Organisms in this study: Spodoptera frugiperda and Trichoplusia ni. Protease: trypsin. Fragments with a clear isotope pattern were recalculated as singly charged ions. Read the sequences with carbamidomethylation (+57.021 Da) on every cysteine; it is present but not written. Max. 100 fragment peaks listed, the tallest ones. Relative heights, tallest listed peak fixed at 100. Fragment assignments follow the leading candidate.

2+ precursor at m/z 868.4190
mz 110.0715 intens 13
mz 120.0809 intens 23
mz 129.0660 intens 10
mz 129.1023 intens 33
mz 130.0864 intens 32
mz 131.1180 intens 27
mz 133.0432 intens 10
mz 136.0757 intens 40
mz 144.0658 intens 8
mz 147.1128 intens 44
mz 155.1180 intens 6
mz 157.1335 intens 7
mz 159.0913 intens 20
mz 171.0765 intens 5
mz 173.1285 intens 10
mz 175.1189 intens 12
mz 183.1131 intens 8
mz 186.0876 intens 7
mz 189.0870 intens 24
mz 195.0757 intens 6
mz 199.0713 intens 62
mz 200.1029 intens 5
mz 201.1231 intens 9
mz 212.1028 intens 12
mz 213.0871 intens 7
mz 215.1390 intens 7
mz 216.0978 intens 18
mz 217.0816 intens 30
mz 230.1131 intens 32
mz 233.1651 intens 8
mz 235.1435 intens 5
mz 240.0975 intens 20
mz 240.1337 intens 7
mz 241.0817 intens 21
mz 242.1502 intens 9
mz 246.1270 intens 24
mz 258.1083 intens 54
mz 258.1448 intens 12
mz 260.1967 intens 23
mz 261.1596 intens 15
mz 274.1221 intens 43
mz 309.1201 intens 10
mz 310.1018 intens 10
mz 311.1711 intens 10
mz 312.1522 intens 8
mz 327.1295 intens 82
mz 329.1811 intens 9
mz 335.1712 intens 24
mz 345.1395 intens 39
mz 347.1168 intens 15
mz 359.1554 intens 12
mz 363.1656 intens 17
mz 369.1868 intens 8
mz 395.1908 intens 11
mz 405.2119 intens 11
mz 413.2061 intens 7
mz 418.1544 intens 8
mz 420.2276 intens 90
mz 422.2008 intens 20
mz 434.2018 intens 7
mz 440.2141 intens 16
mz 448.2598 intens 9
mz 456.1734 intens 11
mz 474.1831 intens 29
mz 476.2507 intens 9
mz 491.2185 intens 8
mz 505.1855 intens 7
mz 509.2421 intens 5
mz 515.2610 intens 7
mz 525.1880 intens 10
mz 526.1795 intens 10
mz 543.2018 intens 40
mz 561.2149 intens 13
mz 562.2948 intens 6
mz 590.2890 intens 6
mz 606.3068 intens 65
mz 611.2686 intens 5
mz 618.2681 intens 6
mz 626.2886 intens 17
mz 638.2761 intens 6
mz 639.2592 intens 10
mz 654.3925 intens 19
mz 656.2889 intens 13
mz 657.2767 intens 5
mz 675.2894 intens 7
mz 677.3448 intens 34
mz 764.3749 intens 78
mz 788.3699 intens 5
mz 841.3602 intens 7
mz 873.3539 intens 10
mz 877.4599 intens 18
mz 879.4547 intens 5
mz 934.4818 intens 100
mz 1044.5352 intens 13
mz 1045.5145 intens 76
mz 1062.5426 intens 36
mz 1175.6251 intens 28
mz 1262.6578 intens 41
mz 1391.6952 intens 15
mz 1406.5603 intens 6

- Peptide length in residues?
  Its length is 15 residues.

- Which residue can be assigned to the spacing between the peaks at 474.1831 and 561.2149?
  The spacing of 87.0318 matches serine (S), whose residue mass is 87.0320.

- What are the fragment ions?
  147.11 y(1)+ +K, 260.20 y(2)+ +L, 420.23 y(3)+ +C, 606.31 y(4)+ +W, 677.34 y(5)+ +A, 764.37 y(6)+ +S, 877.46 y(7)+ +L, 934.48 y(8)+ +G, 1062.54 y(9)+ +Q, 1175.63 y(10)+ +I, 1262.66 y(11)+ +S, 1391.70 y(12)+ +E, 217.08 b(2)+ +DT, 345.14 b(3)+ +Q, 474.18 b(4)+ +E, 561.21 b(5)+ +S, 129.10 y(1)-H2O+, 130.09 y(1)-NH3+, 1044.54 y(9)-H2O+, 1045.51 y(9)-NH3+, 199.07 b(2)-H2O+, 327.13 b(3)-H2O+, 456.17 b(4)-H2O+, 543.20 b(5)-H2O+, 656.29 b(6)-H2O+, 657.28 b(6)-NH3+, 189.09 a(2)+, 173.13 SI-CO internal, 183.11 SI-H2O internal, 186.09 QG internal, 201.12 SI internal, 212.10 TQ-H2O internal, 230.11 TQ internal, 240.10 QE-H2O internal, 240.13 GLS-H2O internal, 242.15 IQ internal, 246.13 CL-CO internal, 258.11 QE internal, 258.14 GLS internal, 274.12 CL internal, 311.17 SIQ-H2O internal, 329.18 SIQ internal, 347.12 WC internal, 359.16 TQE internal, 418.15 AWC internal, 505.19 SAWC internal, 133.04 imm(C(cam)), 159.09 imm(W)

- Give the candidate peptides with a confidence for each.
  DTQESIQGLSAWCLK, firm

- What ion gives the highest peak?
  The peak at m/z 934.4818 comes from y(8)+, that is, the last 8 residues (GLSAWCLK), charge 1+.

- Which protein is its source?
  Regulation of nuclear pre-mRNA domain-containing protein 2 (LOC118279210, A0A9R0EYZ7, Spodoptera frugiperda), residues 21 to 35 (not unique: other genes encoding it, 1).

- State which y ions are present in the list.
  y1, y2, y3, y4, y5, y6, y7, y8, y9, y10, y11 and y12.